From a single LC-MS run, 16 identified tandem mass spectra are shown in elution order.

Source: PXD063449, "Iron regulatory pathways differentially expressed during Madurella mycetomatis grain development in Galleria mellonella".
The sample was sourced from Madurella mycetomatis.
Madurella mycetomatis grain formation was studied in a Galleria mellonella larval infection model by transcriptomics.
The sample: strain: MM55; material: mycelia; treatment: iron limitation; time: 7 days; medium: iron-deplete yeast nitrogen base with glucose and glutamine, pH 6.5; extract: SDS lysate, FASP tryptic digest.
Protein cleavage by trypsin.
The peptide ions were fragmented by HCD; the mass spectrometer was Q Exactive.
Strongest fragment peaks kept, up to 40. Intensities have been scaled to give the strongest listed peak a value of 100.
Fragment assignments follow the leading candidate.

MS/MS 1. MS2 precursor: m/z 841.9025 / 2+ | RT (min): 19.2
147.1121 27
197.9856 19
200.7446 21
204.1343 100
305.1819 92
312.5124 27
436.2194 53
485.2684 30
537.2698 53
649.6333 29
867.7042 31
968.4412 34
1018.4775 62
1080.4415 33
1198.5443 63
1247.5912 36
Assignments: y1+ +K = 147.1121; y2+ +G = 204.1343; y3+ +T = 305.1819; y4+ +M = 436.2194; y5+ +T = 537.2698; y13+ = 1198.5443; b5+ = 485.2684; b12+ = 1018.4775; b14+ +QT = 1247.5912
Potential peptides:
1) KGGLEGSSSSGAQTMTGK (prob. 90%)
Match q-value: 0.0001

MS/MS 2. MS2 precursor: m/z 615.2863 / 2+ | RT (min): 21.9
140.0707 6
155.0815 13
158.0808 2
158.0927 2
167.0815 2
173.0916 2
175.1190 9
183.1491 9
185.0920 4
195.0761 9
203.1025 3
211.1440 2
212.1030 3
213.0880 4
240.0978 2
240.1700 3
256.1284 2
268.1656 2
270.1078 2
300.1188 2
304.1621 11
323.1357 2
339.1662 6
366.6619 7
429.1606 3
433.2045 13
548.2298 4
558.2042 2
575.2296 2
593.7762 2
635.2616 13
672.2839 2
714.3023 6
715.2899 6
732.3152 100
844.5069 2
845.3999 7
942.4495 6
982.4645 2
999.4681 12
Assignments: y1+ +R = 175.1190; y2+ +E = 304.1621; y3+ +E = 433.2045; y4+ +D = 548.2298; y5+ +S = 635.2616; y6+ +P = 732.3152; y6++ = 366.6619; y7+ +L = 845.3999; y8+ +P = 942.4495; y9+ +G = 999.4681; y1-NH3+ = 158.0927; y6-H2O+ = 714.3023; y6-NH3+ = 715.2899; b2-H2O+ = 213.0880; b3-H2O+ = 270.1078; a2+ = 203.1025; internal GP = 155.0815; internal PS-H2O = 167.0815; internal PL-CO = 183.1491; internal PS = 185.0920; internal PL = 211.1440; internal TGP = 256.1284; internal GPL = 268.1656; internal PSD = 300.1188; internal PSDE = 429.1606; internal PSDEE = 558.2042
Potential peptides:
1) ETGPLPSDEER (prob. 99%)
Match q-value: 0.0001

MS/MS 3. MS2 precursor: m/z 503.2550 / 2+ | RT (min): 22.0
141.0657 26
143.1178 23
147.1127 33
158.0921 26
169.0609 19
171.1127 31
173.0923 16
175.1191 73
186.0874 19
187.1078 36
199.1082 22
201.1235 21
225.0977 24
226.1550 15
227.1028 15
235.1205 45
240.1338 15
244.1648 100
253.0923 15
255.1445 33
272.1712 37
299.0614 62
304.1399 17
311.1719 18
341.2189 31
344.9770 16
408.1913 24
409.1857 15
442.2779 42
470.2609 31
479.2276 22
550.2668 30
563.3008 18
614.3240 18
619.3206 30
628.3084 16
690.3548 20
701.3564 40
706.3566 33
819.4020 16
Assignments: y1+ +K = 147.1127; y3+ +C[+57.0215]T = 408.1913; y4+ +A = 479.2276; y5+ +A = 550.2668; y7+ +GV = 706.3566; b2-H2O+ = 169.0609
Potential peptides:
1) ADLGVAAC[+57.0215]TK (prob. 90%)
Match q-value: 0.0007

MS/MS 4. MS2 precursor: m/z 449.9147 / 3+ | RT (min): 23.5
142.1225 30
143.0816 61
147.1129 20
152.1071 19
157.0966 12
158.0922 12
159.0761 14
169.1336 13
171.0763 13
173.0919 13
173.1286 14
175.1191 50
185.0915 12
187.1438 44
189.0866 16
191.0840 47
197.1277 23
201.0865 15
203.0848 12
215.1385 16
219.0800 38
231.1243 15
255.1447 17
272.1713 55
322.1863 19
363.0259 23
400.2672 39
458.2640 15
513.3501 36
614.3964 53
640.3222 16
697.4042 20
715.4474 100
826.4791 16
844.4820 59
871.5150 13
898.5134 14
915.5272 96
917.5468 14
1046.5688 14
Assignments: y1+ +R = 175.1191; y2+ +P = 272.1713; y3+ +K = 400.2672; y4+ +L = 513.3501; y5+ +T = 614.3964; y6+ +T = 715.4474; y7+ +E = 844.4820; y8+ +A = 915.5272; y8++ = 458.2640; y9+ +M = 1046.5688; b2+ +LT = 215.1385; y1-NH3+ = 158.0922; y2-NH3+ = 255.1447; y7-H2O+ = 826.4791; b2-H2O+ = 197.1277; a2+ = 187.1438; internal TS-H2O = 171.0763; internal AE-CO = 173.0919; internal TS = 189.0866; internal SM-CO = 191.0840; internal AE = 201.0865; internal MA = 203.0848; internal SM = 219.0800
Potential peptides:
1) LTSMAETTLKPR (prob. 99%)
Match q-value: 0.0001

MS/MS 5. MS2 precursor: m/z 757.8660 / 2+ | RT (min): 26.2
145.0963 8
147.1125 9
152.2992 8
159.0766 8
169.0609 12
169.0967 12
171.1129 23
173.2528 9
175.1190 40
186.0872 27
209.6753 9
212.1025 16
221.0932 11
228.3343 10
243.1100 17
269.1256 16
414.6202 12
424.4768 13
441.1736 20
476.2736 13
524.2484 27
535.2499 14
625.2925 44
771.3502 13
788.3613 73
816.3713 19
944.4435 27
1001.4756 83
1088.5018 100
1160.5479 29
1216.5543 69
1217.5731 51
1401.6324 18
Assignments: y1+ +R = 175.1190; y4+ +GYE = 524.2484; y5+ +T = 625.2925; y6+ +Y = 788.3613; y8+ +GV = 944.4435; y9+ +G = 1001.4756; y10+ +S = 1088.5018; y12+ +GA = 1216.5543; y14+ +GQ = 1401.6324; b2+ +IG = 171.1129; internal AS = 159.0766; internal GQ = 186.0872; internal GY = 221.0932; internal GQG = 243.1100
Potential peptides:
1) IGQGASGGVYTGYER (prob. 99%)
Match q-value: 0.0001

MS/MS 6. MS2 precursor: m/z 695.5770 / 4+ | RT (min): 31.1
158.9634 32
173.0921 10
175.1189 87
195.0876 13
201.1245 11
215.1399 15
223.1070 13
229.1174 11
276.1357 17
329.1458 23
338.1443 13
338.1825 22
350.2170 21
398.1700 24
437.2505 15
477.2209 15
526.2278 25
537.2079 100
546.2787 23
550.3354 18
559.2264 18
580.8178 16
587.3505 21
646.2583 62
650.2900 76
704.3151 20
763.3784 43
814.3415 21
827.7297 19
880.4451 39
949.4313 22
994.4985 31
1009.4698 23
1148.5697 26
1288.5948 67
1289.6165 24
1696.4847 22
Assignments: y1+ +R = 175.1189; y4+ +SC[+57.0215]D = 537.2079; y5+ +I = 650.2900; y6+ +I = 763.3784; y11+ = 1288.5948; b5+ = 559.2264; b6+ +S = 646.2583; b8+ +PA = 814.3415; a2+ = 223.1070; internal HG = 195.0876; internal IS = 201.1245; internal NDV = 329.1458; internal VIH = 350.2170; internal PAND = 398.1700; internal HPNQ = 477.2209; internal PNQGE = 526.2278
Potential peptides:
1) SYNHGSPANDVVIHPNQGEIISC[+57.0215]DR (prob. 90%)
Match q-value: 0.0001

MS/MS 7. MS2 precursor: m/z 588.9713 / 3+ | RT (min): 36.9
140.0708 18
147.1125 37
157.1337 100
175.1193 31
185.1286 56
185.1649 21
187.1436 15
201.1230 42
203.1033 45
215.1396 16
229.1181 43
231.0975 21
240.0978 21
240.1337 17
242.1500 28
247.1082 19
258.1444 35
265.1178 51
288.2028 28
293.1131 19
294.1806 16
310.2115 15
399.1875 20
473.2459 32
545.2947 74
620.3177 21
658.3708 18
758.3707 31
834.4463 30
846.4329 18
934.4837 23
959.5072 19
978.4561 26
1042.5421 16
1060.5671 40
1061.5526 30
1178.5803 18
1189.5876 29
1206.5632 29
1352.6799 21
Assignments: y1+ +K = 147.1125; y7+ = 846.4329; y8+ +L = 959.5072; y9+ +T = 1060.5671; y10+ +E = 1189.5876; y11+ +Y = 1352.6799; b2+ +AL = 185.1286; y2-H2O+ = 258.1444; y9-H2O+ = 1042.5421; a2+ = 157.1337
Potential peptides:
1) ALVEYETLDRAEVEK (prob. 99%)
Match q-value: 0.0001

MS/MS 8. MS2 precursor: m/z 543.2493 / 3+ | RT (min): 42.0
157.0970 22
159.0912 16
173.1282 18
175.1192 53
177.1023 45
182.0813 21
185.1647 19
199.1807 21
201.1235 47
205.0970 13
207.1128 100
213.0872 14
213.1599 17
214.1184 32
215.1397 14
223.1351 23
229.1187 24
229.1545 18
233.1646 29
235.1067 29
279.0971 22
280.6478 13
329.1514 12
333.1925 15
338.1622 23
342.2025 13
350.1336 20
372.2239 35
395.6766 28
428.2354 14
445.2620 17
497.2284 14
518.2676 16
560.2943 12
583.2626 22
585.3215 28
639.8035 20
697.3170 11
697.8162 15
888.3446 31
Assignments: y1+ +R = 175.1192; y3+ +NR = 445.2620; y3++ = 223.1351; y4+ +D = 560.2943; y4++ = 280.6478; y5++ +D = 338.1622; y6++ +D = 395.6766; y9++ +FID = 583.2626; y10++ +L = 639.8035; y11++ +D = 697.3170; b2+ +AY = 235.1067; b3+ +D = 350.1336; y3-NH3+ = 428.2354; y5-H2O++ = 329.1514; y7-NH3+ = 888.3446; a2+ = 207.1128; internal DL-CO = 201.1235; internal DL = 229.1187; internal YD = 279.0971; y11++ isotope = 697.8162
Potential peptides:
1) AYDLFIDDDDNRR (prob. 99%)
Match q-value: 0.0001

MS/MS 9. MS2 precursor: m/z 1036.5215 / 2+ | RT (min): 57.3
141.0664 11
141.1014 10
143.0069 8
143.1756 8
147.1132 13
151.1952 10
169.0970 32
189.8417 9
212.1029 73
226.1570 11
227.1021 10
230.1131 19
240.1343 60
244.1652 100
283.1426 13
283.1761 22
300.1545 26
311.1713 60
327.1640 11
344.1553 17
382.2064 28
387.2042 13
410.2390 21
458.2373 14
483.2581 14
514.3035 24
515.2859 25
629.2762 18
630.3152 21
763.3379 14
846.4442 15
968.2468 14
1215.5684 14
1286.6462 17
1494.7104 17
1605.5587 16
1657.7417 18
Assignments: y1+ +K = 147.1132; y2+ +P = 244.1652; y5+ +GVD = 515.2859; y6+ +D = 630.3152; y13+ = 1215.5684; y14+ +A = 1286.6462; b3+ +GTA = 230.1131; y2-H2O+ = 226.1570; b2-H2O+ = 141.0664; b3-H2O+ = 212.1029; internal PAA = 240.1343; internal PAAA = 311.1713; internal AFPA = 387.2042; internal PAAAV = 410.2390
Potential peptides:
1) GTAFPAAAVAGGSAAIEDGVDPK (prob. 90%)
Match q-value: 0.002

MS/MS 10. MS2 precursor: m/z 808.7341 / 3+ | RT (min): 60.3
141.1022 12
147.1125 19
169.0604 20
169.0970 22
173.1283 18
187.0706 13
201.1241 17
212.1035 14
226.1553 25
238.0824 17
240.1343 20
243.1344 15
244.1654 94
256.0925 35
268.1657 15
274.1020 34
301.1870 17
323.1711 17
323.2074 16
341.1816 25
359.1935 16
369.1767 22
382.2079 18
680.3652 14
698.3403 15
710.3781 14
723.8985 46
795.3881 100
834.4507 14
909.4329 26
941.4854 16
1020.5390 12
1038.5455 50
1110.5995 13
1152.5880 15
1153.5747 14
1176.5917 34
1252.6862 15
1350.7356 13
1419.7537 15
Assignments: y1+ +K = 147.1125; y2+ +P = 244.1654; y3+ +D = 359.1935; y8+ = 941.4854; y9+ +P = 1038.5455; y10+ +N = 1152.5880; y13+ +PAV = 1419.7537; y13++ = 710.3781; b2+ +EG = 187.0706; b3+ +S = 274.1020; y2-H2O+ = 226.1553; y3-H2O+ = 341.1816; y6-H2O+ = 698.3403; y9-H2O+ = 1020.5390; b2-H2O+ = 169.0604; b3-H2O+ = 256.0925; b4-H2O+ = 369.1767; internal PA-CO = 141.1022; internal PA = 169.0970; internal SL-CO = 173.1283; internal SL = 201.1241; internal NP = 212.1035; internal LE = 243.1344; internal PAV = 268.1657; internal PPK = 323.2074; internal NPAV = 382.2079; internal PPKEID = 680.3652
Potential peptides:
1) EGSLLEDFNPAVNPPKEIDDPK (prob. 90%)
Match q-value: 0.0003

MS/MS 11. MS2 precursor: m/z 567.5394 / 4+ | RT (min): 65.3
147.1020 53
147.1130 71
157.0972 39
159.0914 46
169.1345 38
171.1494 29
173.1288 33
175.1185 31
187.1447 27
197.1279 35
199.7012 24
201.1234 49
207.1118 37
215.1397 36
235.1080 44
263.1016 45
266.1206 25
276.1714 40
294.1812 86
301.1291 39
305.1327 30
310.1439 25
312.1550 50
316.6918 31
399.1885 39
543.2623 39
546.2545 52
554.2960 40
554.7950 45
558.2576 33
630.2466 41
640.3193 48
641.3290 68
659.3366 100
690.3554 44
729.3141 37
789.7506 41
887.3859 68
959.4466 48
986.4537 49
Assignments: y1+ +K = 147.1130; y2+ +F = 294.1812; y3++ +V = 197.1279; y9++ = 554.2960; y11++ +GD = 640.3193; b4+ = 399.1885; b5+ +F = 546.2545; b6+ +L = 659.3366; y2-H2O+ = 276.1714; y5-H2O++ = 316.6918; b6-H2O+ = 641.3290; a2+ = 157.0972; internal PVD = 312.1550; y9++ isotope = 554.7950
Potential peptides:
1) SPVDFLMVVGDGREDEKVFK (prob. 90%)
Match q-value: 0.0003

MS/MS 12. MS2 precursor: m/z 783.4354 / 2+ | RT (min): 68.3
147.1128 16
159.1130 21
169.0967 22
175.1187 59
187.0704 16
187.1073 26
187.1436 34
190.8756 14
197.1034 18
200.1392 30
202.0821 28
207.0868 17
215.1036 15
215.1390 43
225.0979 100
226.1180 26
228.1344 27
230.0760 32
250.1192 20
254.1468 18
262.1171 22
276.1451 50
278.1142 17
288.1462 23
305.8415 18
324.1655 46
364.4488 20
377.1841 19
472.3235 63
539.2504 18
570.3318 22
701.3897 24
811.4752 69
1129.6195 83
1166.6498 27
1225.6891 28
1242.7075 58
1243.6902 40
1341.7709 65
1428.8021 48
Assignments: y1+ +R = 175.1187; y4+ +ALL = 472.3235; y6+ +ND = 701.3897; y10+ = 1129.6195; y11+ +I = 1242.7075; y12+ +V = 1341.7709; y13+ +S = 1428.8021; b2+ +HS = 225.0979; b3+ +V = 324.1655; b2-H2O+ = 207.0868; a2+ = 197.1034; internal SV-CO = 159.1130; internal SV-H2O = 169.0967; internal DA = 187.0704; internal SV = 187.1073; internal ND-CO = 202.0821; internal ND = 230.0760
Potential peptides:
1) HSVISELVNDALLR (prob. 99%)
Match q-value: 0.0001

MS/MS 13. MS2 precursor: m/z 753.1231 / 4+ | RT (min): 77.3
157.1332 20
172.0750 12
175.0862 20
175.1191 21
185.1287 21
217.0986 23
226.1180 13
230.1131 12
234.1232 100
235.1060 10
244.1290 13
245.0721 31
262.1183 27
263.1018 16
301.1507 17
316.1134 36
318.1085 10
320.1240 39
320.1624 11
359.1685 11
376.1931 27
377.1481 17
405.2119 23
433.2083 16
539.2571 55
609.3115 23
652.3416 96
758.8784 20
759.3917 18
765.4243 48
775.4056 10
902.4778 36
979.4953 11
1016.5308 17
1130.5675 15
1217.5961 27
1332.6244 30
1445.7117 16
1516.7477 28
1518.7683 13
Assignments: y1+ +R = 175.1191; y3+ +SN = 376.1931; y4+ +Y = 539.2571; y5+ +L = 652.3416; y6+ +I = 765.4243; y7+ +H = 902.4778; y8+ +N = 1016.5308; y9+ +N = 1130.5675; y10+ +S = 1217.5961; y11+ +D = 1332.6244; y12+ +L = 1445.7117; y13+ +A = 1516.7477; y13++ = 758.8784; b2+ +NF = 262.1183; b3+ +D = 377.1481; y3-NH3+ = 359.1685; a2+ = 234.1232; internal AI-CO = 157.1332; internal AI = 185.1287; internal TQ = 230.1131; internal FD-CO = 235.1060; internal DK = 244.1290; internal FD = 263.1018; internal TQA = 301.1507; internal DEA = 316.1134
Potential peptides:
1) NFDEAIDKFTQAIALDSNNHILYSNR (prob. 99%)
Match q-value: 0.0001

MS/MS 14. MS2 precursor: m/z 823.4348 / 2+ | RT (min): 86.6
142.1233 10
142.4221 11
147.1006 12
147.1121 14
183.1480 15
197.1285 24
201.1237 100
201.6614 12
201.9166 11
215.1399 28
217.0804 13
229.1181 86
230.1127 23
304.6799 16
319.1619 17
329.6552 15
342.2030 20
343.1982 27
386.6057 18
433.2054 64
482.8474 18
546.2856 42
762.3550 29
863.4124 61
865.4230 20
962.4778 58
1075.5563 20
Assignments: y1+ +K = 147.1121; y3+ +GD = 319.1619; y4+ +N = 433.2054; y5+ +I = 546.2856; y7+ +SE = 762.3550; y8+ +T = 863.4124; y9+ +V = 962.4778; y10+ +I = 1075.5563; b2+ +DI = 229.1181; b3+ +I = 342.2030; a2+ = 201.1237; internal IT-H2O = 197.1285; internal IT = 215.1399; internal SE = 217.0804; internal TQ = 230.1127; internal ITQ = 343.1982
Potential peptides:
1) DIITQIVTSEINGDK (prob. 99%)
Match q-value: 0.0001

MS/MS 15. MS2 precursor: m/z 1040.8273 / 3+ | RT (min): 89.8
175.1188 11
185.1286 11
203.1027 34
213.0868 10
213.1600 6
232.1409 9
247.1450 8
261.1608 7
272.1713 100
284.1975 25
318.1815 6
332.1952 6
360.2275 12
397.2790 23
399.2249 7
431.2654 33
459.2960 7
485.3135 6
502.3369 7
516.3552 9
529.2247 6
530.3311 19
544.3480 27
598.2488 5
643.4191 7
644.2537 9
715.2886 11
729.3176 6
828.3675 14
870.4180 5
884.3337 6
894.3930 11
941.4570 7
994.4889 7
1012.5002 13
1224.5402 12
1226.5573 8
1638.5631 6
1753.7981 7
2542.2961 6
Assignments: y1+ +R = 175.1188; y2+ +P = 272.1713; y8+ = 894.3930; y12+ = 1224.5402; y17+ = 1753.7981; b8+ = 715.2886; b9+ +I = 828.3675; b10+ +L = 941.4570; b11+ +A = 1012.5002; y7-H2O+ = 729.3176; b11-H2O+ = 994.4889; internal LAV = 284.1975; internal FGL = 318.1815; internal ILAV = 397.2790; internal PSGSAE = 529.2247
Potential peptides:
1) APSGSAEDILAVANAPDFGLGSSVFGSESDPR (prob. 90%)
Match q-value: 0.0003

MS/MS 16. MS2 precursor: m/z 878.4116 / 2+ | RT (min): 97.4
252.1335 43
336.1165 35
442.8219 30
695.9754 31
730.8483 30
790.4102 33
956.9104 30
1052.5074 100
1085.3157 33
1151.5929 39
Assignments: y6+ = 790.4102; y8+ +FD = 1052.5074; y9+ +V = 1151.5929; b3+ +YGD = 336.1165
Potential peptides:
1) YGDPTAVFDLLEEMR (prob. 90%)
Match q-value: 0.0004